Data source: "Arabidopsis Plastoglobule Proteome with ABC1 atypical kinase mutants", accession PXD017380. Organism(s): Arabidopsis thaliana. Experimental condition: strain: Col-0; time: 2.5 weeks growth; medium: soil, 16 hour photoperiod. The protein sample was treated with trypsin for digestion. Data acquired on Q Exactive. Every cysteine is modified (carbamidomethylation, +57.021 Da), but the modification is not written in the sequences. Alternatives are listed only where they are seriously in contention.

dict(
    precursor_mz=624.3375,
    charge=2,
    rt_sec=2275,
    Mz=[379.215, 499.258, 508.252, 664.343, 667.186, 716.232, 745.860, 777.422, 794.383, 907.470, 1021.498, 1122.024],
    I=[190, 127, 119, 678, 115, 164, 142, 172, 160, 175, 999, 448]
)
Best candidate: LIDELGVEGFR - 0.99
Modified residues: none; Chemical formula: C56H90N14O18; Monoisotopic mass: 1246.6558 Da; Precursor error: +3.8 ppm; Bond coverage: 4 of 10; Termini: one end was not made by the enzyme; Stretches of unproven order: D3-E4, G6-V7, E8-R11
Marked peaks: y4+ at 508.252, y6+ at 664.343, y7+ at 777.422, y9+ at 1021.498